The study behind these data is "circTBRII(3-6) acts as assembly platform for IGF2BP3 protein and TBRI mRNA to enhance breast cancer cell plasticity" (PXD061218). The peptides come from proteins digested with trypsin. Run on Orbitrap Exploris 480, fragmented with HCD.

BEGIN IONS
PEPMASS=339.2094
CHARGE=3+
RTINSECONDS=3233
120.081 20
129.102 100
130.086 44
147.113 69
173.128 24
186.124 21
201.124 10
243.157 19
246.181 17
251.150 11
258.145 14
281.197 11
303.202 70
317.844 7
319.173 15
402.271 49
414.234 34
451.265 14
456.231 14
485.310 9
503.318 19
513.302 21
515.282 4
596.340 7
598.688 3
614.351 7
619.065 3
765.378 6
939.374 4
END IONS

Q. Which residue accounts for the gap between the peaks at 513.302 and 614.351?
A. The distance between the peaks is 101.049, which fits the residue mass of threonine (T), 101.048.

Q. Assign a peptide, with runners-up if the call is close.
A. {"GKIDVTVGVK": "99%"}

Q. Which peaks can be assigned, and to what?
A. 129.102 = y1-H2O | 130.086 = y1-NH3 | 147.113 = y1 | 173.128 = int VT-CO | 186.124 = b2 | 201.124 = int VT | 243.157 = y5-H2O 2+ | 246.181 = y2 | 258.145 = int TVG | 281.197 = b3-H2O | 303.202 = y3 | 402.271 = y4 | 414.234 = b4 | 485.310 = y5-H2O | 503.318 = y5 | 513.302 = b5 | 596.340 = b6-H2O | 614.351 = b6

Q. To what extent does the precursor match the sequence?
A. The theoretical m/z is 339.2097, which gives an error of -1.0 ppm.

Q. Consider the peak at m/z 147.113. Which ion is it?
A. m/z 147.113 is due to y1, that is, the last residue (K), charge 1+.

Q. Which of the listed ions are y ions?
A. y1, y2, y3, y4 and y5.